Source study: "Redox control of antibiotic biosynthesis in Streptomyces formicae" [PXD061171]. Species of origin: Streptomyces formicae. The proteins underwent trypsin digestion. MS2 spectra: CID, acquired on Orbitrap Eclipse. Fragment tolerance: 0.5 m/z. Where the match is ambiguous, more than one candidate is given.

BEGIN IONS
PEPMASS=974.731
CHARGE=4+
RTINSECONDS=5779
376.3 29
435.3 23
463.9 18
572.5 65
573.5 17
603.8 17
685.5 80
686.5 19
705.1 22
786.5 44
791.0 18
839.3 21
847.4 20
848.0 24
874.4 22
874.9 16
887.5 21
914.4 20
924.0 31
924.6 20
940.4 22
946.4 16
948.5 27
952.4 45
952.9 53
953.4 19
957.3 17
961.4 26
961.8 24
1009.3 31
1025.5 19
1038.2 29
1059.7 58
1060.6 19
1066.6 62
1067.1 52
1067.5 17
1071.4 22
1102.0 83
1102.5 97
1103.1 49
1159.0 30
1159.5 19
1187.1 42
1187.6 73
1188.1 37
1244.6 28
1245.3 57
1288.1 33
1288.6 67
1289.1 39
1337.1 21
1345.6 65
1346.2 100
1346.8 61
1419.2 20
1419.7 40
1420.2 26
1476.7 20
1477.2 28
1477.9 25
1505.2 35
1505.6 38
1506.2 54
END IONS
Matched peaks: b1 376.3; b3 572.5; b3+i 573.5; b4 685.5; b4+i 686.5; b11(2+) 705.1; b5 786.5; b6 887.5; y16(2+) 924.0; y17(2+) 952.9; y18(2+) 1009.3; b18(2+) 1025.5; b8 1059.7; b8+i 1060.6; y19(2+) 1066.6; y30(3+) 1071.4; y20(2+) 1102.0; y21(2+) 1159.0; y22(2+) 1187.1; y23(2+) 1244.6; y24(2+) 1288.6; y25(2+) 1345.6; y26(2+) 1419.2; y27(2+) 1476.7; y28(2+) 1505.6
Match: [TMTpro]-APVLTTGDFDSDGLADLGVAYWTEGEPSTQSHVR
How sure: 99%
Monoisotopic mass: 3894.8873 Da | Share of listed intensity explained: 43% | Bond coverage: 17 of 33 | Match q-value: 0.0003 | Neutral mass: 3894.895 Da | Order not fixed by the main ion series: P2-V3, V19-R34